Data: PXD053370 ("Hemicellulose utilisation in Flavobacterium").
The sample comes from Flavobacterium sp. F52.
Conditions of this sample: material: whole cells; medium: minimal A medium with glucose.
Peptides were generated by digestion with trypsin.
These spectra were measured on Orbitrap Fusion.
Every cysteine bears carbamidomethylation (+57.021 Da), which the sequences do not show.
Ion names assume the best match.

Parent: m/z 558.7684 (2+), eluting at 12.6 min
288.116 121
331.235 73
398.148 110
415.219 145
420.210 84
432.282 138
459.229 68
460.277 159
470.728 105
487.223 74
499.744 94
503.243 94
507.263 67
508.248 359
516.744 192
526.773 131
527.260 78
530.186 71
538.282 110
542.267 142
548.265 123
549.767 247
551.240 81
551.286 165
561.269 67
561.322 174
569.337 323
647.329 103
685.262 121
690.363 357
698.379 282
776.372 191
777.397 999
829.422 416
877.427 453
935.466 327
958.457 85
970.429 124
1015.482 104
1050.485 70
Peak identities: {"y3": 331.24, "y4": 432.28, "y5": 569.34, "y6": 698.38, "y7": 829.42, "y7++": 415.22, "y8": 958.46, "y9": 1015.48, "y9++": 508.25, "b3": 288.12, "b6": 685.26, "b9": 970.43, "y8-H2O++": 470.73, "y9-NH3++": 499.74, "b5-H2O": 530.19, "parent-H2O++": 549.77, "internal MEH": 398.15}
Putative IDs:
1) TGEMEHTLAK	near certain
Formula: C46H77N13O17S | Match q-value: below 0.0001 | Precursor neutral mass: 1115.522 Da | Order not fixed by the main ion series: L8-A9